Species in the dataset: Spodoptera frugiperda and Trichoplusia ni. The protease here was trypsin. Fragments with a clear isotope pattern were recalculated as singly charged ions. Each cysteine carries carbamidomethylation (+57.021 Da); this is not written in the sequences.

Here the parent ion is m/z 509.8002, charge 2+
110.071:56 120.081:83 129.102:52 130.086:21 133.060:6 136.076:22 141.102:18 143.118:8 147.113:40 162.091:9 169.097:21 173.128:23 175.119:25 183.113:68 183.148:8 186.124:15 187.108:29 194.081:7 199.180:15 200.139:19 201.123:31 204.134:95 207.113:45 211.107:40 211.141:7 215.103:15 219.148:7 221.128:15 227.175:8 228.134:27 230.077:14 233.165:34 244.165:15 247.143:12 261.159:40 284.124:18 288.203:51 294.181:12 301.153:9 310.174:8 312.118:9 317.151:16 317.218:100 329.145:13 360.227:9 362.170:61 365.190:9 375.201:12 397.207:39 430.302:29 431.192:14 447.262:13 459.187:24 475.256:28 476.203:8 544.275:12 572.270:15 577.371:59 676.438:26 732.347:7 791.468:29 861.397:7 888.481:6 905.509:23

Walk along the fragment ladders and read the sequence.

At charge 2+, a precursor m/z of 509.8002 gives a neutral mass of 1017.586 Da.

Reading the y ions from the C-terminus, with water plus a proton (19.018) as the start:
y1 147.113: +128.095 = K
y2 204.134: +57.021 = G
y3 317.218: +113.084 = L/I
y4 430.302: +113.084 = L/I
y5 577.371: +147.069 = F
y6 676.438: +99.067 = V
y7 791.468: +115.030 = tentatively D
y8 905.509: +114.041 = N
Remaining mass between the last y ion and MH+: 113.08 = L/I

These steps get as far as LN[gap 115.030]VFLLGK, leaving the gaps open. Mass does not tell L from I, so L stands for either.

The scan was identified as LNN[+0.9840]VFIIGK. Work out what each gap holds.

N[+0.9840] accounts for the 115.030 gap (calc. 115.027).
Peptide mass: 1017.586 Da (calculated).

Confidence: 99%
Peak identities: 147.113 [y1] | 204.134 [y2] | 317.218 [y3] | 430.302 [y4] | 577.371 [y5] | 676.438 [y6] | 791.468 [y7] | 905.509 [y8] | 228.134 [b2] | 129.102 [y1-H2O] | 130.086 [y1-NH3] | 186.124 [y2-H2O] | 187.108 [y2-NH3] | 888.481 [y8-NH3] | 211.107 [b2-NH3] | 572.270 [b5-NH3] | 200.139 [a2] | 329.145 [int NN[+0.9840]V] | 360.227 [int VFI] | 362.170 [int N[+0.9840]VF] | 475.256 [int N[+0.9840]VFI] | 120.081 [imm(F)]